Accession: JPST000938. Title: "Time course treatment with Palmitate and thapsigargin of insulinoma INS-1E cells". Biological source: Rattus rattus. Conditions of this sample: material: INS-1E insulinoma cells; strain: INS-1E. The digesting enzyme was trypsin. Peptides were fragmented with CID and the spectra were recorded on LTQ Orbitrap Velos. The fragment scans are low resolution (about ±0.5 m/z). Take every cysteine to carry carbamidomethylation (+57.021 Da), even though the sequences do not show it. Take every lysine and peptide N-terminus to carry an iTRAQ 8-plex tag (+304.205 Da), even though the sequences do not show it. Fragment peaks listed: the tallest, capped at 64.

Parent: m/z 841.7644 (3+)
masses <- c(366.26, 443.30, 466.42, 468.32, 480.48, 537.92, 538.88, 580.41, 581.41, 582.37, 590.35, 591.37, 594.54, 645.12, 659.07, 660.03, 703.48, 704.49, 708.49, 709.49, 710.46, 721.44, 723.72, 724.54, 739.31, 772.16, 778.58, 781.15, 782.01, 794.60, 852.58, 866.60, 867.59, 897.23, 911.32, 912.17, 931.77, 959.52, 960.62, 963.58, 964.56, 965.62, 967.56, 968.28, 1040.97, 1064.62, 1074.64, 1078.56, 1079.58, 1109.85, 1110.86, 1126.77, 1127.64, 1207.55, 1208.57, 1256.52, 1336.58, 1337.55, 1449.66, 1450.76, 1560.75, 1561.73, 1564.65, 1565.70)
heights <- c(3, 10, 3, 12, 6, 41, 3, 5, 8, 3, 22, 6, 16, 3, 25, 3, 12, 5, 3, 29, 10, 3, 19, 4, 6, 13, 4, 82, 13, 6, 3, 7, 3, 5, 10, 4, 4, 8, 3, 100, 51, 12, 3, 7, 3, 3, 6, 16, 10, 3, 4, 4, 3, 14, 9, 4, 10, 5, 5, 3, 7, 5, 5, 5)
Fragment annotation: y_8 (963.58), b_10 2+ (781.15), y_8 M+1 (964.56), b_6 2+ (537.92), b_3 (709.49), b_8 2+ (659.07), y_5 (590.35), b_9 2+ (723.72), y_9 (1078.56), b_7 2+ (594.54), y_10 (1207.55), b_10-H2O 2+ (772.16), b_1 (468.32), y_6 (703.48), y_11 (1336.58), y_9 M+1 (1079.58), b_12 2+ (911.32), b_3 M+1 (710.46), y_4 (443.30), y_10 M+1 (1208.57), b_2 (581.41), b_5 (959.52), b_10 (1560.75), y_7 (866.60), y_5 M+1 (591.37), b_5 2+ (480.48), b_6 (1074.64), y_13 M+1 (1565.70), y_11 M+1 (1337.55), y_13 (1564.65), y_6 M+1 (704.49), b_10 M+1 (1561.73), y_12 (1449.66), b_16 2+ (1126.77), y_12 M+1 (1450.76), y_7 M+1 (867.59), b_2 M+1 (582.37), b_13 2+ (967.56), b_5 M+1 (960.62)
Peptide matches:
  YLQLHDLEEDPYLFGNPR - very high, 99%
PTMs: only the fixed ones; Elemental formula: C109[13C]7H171N28[15N]O34; Share of listed intensity explained: 85%; Bonds covered: 14 of 17; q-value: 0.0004; Neutral mass: 2522.271 Da; Order not shown by the fragments: L4-H5, G15-N16, P17-R18